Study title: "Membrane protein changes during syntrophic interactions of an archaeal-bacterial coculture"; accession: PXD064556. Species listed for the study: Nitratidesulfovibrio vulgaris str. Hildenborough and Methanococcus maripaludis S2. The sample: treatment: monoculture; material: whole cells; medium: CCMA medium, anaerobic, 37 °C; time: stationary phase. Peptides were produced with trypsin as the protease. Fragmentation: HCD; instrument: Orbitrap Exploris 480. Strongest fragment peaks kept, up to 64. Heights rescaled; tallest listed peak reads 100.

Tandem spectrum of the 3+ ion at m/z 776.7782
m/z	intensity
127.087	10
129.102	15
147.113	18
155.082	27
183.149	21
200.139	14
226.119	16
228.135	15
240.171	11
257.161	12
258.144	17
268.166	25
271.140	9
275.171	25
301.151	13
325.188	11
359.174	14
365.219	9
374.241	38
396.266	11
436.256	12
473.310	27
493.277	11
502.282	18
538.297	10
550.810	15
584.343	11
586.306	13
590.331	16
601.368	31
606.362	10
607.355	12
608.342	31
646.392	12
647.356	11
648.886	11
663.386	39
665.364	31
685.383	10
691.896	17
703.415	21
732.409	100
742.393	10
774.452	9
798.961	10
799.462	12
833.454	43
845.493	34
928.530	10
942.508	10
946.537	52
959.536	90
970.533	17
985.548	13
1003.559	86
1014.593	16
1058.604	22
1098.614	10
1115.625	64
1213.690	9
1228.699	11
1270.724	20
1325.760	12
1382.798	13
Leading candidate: ATAGPPLGPAIGPLGVNIMQVVQK
P(correct): 99%
Not ruled out: -
Chemical formula: C105H178N28O29S; Theoretical neutral mass: 2327.3035 Da; Precursor error: +4.0 ppm; Backbone bonds with an ion: 17 of 23; Species: Methanococcus maripaludis
Ion assignments: y(1) = 147.113, y(2) = 275.171, y(3) = 374.241, y(4) = 473.310, y(5) = 601.368, y(6) = 732.409, y(7) = 845.493, y(8) = 959.536, y(9) = 1058.604, y(10) = 1115.625, y(11) = 1228.699, y(12) = 1325.760, y(12)^2 = 663.386, y(13)^2 = 691.896, y(20)^2 = 1014.593, b(4) = 301.151, b(7) = 608.342, b(8) = 665.364, b(10) = 833.454, b(11) = 946.537, b(12) = 1003.559, b(14) = 1213.690, b(15) = 1270.724, y(1)-H2O = 129.102, y(2)-H2O = 257.161, y(2)-NH3 = 258.144, y(5)-NH3 = 584.343, y(8)-NH3 = 942.508, b(2)-H2O = 155.082, b(3)-H2O = 226.119, b(7)-H2O = 590.331, b(8)-H2O = 647.356, b(11)-H2O = 928.530, b(12)-H2O = 985.548, int NI-CO = 200.139, int NI = 228.135, int PLG = 268.166, int GVN = 271.140, int GPLG = 325.188, int NIM = 359.174, int GPPL = 365.219, int PLGPA = 436.256